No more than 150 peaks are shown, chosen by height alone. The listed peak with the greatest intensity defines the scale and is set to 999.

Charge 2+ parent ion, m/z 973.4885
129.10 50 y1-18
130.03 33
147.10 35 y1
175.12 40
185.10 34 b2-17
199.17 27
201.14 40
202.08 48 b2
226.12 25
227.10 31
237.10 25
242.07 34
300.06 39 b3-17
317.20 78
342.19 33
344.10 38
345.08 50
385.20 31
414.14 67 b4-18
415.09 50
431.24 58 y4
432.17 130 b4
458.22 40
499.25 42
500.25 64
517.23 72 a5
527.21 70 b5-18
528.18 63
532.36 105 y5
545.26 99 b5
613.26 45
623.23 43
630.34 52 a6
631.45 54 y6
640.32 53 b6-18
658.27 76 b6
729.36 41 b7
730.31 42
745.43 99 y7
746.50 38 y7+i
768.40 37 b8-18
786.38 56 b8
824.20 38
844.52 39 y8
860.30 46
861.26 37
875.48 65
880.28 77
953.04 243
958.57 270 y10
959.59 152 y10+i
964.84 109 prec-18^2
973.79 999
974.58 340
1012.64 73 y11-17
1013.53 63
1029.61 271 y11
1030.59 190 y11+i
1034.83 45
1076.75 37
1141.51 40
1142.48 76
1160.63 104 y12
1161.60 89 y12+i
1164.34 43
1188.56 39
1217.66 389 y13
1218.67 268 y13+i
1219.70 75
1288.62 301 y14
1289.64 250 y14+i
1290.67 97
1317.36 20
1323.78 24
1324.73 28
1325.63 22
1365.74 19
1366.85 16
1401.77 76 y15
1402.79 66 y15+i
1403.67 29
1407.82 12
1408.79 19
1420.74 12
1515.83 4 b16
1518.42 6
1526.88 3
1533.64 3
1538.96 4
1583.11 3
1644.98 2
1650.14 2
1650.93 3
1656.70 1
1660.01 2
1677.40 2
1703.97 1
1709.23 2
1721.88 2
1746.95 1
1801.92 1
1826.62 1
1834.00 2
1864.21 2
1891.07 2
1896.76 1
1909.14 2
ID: SNDDLLAGMAGGVNVTNGIK
Confidence: 0.99
Modifications: none | Monoisotopic mass: 1944.9575 Da | Matched intensity: 53% | Bond coverage: 14 of 19 | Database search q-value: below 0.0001 | From protein: Cytospin-A (Specc1l, Q2KN98) | Taxon: Mus musculus | Precursor neutral mass: 1944.962 Da

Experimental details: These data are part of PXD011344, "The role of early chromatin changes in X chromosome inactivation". Organism: Mus musculus. The study examines the order of chromatin and transcription changes during X chromosome loss of activity, induced by doxycycline-driven Xist expression in female mouse embryonic stem cells. To find HDAC3 interaction partners, anti-FLAG immunoprecipitations from endogenously 3xFLAG-tagged HDAC3 cells were compared with untagged parental cells by label-free mass spectrometry, in five replicates each. Sample details: strain: TX1072 female embryonic stem cell line or derived clone; material: embryonic stem cell nuclear extract; extract: anti-FLAG immunoprecipitation, on-bead digest. The proteins had been digested by trypsin. MS2 spectra: HCD, acquired on Orbitrap Fusion. Fragment tolerance: 0.5 m/z.